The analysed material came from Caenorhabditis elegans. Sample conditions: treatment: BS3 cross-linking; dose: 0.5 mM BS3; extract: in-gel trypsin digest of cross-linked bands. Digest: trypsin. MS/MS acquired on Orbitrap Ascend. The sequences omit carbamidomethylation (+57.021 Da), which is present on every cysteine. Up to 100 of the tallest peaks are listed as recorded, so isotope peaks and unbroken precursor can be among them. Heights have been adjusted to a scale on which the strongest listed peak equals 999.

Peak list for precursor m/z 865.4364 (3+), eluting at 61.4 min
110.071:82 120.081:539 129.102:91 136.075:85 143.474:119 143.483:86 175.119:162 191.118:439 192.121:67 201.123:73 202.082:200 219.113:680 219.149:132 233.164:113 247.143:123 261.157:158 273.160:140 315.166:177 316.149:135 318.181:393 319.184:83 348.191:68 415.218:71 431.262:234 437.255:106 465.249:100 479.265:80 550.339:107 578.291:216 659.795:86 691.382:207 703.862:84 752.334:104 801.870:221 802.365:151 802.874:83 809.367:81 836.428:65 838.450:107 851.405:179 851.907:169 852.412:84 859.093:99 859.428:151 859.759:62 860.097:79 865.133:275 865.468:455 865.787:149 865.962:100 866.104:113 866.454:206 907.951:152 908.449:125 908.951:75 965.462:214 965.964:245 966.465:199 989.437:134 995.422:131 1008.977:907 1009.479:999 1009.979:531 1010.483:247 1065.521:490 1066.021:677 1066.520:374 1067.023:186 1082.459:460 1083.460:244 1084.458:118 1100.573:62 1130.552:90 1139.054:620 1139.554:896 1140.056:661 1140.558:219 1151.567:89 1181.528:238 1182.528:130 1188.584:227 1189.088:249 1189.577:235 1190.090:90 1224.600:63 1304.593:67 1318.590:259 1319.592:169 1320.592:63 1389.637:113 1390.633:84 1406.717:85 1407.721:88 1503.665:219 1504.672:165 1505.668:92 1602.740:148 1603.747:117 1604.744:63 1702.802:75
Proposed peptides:
1. FAVFLSDIVVNAHVSGECETMLR | fairly high
Chemical formula: C114H180N30O35S2 | Theoretical neutral mass: 2593.2669 Da | Backbone bonds with an ion: 16 of 22 | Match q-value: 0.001 | Species: Caenorhabditis elegans | Observed mass: 2593.287 Da | Peptide ends: one end was not made by the enzyme | Order taken from the database: F1-A2, G16-E17, C18-L22
What each peak is:
ion	m/z
y18++ 13C	1009.479
y18++	1008.977
y20++ 13C	1139.554
b2	219.113
y19++ 13C	1066.021
y20++ 13C2	1140.056
y20++	1139.054
imm F	120.081
y18++ 13C2	1009.979
y19++	1065.521
y9	1082.459
a2	191.118
b3	318.181
y19++ 13C2	1066.520
y11	1318.590
y21++ 13C	1189.088
y18++ 13C3	1010.483
y17++ 13C	965.964
y9 13C	1083.460
y10	1181.528
internal AVFL	431.262
y21++	1188.584
y14++	801.870
y13	1503.665
y20++ 13C3	1140.558
y17++	965.462
y17++ 13C2	966.465
y19++ 13C3	1067.023
y15++	851.405
y11 13C	1319.592
y15++ 13C	851.907
y13 13C	1504.672
y1	175.119
y16++	907.951
y14++ 13C	802.365
y14	1602.740
internal LSD	316.149
internal VF-CO	219.149
y8	995.422
y10 13C	1182.528
y16++ 13C	908.449
internal VF	247.143
y9 13C2	1084.458
y14 13C	1603.747
y12	1389.637
a4	437.255
y13++	752.334
b4	465.249
y13 13C2	1505.668
y11++	659.795
y15++ 13C2	852.412
y12 13C	1390.633
y14++ 13C2	802.874
b3 13C	319.184
imm H	110.071
y6	809.367
y16++ 13C2	908.951
internal LS	201.123
internal SDIV	415.218
internal FLS	348.191
a2 13C	192.121
y14 13C2	1604.744
y11 13C2	1320.592